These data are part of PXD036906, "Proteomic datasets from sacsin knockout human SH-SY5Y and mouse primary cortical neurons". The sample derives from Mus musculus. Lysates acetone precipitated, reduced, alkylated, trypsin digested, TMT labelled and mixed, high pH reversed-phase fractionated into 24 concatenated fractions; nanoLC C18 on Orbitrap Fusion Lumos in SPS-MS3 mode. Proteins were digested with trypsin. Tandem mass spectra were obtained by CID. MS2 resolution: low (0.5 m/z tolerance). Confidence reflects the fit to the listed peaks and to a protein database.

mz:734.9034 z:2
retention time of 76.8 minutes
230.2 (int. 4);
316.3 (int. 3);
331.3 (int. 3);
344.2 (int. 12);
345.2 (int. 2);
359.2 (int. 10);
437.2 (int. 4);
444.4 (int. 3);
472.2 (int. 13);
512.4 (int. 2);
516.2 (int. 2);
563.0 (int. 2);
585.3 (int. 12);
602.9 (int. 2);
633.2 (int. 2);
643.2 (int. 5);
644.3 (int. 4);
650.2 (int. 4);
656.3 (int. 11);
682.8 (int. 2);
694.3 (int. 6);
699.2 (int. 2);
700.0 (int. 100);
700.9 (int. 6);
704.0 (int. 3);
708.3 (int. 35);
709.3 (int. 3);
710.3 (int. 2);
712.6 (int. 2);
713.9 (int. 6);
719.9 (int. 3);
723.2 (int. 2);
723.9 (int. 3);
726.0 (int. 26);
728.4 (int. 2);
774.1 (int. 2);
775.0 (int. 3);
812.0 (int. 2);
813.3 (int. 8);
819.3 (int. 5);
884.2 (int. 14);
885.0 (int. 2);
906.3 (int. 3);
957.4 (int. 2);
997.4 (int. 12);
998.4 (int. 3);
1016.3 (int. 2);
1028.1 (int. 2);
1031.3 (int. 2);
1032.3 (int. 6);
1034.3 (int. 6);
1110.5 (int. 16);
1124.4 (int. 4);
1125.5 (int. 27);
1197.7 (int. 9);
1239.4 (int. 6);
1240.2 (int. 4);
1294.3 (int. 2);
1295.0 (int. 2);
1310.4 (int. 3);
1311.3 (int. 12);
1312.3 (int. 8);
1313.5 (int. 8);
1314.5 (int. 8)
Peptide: [+229.1629]-ELIAYSQYPR - confident
Molecular formula: C65[13C]4H106N15[15N]O19
Calculated mass: 1467.7925 Da
Precursor error: -0.2 ppm
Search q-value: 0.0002
Annotated peaks: b1 359.2 | b2 472.2 | b3 585.3 | y5-17 633.2 | y5 650.2 | b4 656.3 | precursor-18^2 726.0 | y6 813.3 | b5 819.3 | y7 884.2 | b6 906.3 | y8 997.4 | y8 13C 998.4 | b7 1034.3 | y9 1110.5 | b8 1197.7